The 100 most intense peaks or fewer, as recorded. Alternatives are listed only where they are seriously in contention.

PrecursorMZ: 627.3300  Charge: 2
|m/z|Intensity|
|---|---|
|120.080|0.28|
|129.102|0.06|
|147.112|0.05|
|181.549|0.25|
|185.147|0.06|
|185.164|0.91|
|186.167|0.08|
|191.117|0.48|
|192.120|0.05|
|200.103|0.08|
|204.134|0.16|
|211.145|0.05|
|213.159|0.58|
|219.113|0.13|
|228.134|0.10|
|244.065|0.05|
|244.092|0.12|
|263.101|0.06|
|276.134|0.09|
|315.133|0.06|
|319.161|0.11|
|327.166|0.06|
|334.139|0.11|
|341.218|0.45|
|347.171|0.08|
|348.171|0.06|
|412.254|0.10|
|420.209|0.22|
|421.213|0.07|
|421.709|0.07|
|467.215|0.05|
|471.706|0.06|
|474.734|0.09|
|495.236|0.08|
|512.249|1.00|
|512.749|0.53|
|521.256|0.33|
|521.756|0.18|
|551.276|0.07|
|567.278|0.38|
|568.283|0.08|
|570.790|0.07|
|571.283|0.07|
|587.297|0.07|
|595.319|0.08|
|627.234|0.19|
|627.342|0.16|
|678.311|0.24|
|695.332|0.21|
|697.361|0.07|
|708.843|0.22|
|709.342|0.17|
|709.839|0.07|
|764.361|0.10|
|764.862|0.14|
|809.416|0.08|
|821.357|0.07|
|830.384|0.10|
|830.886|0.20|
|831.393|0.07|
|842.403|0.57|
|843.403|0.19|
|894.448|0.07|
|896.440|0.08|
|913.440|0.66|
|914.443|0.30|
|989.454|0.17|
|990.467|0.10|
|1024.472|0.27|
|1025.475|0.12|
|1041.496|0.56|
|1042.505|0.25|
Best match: LVQAFQFTD[Carbamidomethyl]K [moderate] / LVQAFQFTDK[Carbamidomethyl] [very low]
The peaks do not settle the modification site.
Precursor neutral mass: 1252.645 Da
Labelled peaks under the best match: 120.080 imm(F) | 129.102 y1-H2O+ | 147.112 y1+ | 185.164 a2+ | 186.167 a2+ iso1 | 191.117 int. AF-CO | 192.120 int. AF-CO iso1 | 200.103 int. QA | 213.159 b2+ | 219.113 int. AF | 228.134 int. VQ | 276.134 int. FQ | 319.161 y2+ | 341.218 b3+ | 347.171 int. QAF | 412.254 b4+ | 420.209 y3+ | 421.213 y3+ iso1 | 421.709 y6++ | 512.249 y8-H2O++ | 512.749 y8-H2O++ iso1 | 521.256 y8++ | 521.756 y8++ iso1 | 567.278 y4+ | 568.283 y4+ iso1 | 570.790 y9++ | 678.311 y5-NH3+ | 695.332 y5+ | 842.403 y6+ | 843.403 y6+ iso1 | 913.440 y7+ | 914.443 y7+ iso1 | 1024.472 y8-NH3+ | 1025.475 y8-NH3+ iso1 | 1041.496 y8+ | 1042.505 y8+ iso1

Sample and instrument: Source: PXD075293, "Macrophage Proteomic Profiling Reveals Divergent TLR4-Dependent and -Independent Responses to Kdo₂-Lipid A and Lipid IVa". Source organism: Mus musculus. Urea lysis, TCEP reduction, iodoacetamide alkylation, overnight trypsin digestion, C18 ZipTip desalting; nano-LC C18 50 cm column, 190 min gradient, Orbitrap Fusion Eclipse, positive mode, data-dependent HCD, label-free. Conditions of this sample: strain: immortalized bone-marrow-derived macrophages (iBMDM); material: cells; genotype: AOAH knockout; treatment: Pam3CSK4 priming then transfected Kdo2-lipid A (double stimulation); time: 6 h priming then 24 h transfection. The digestion used trypsin. Tandem mass spectra were obtained by HCD.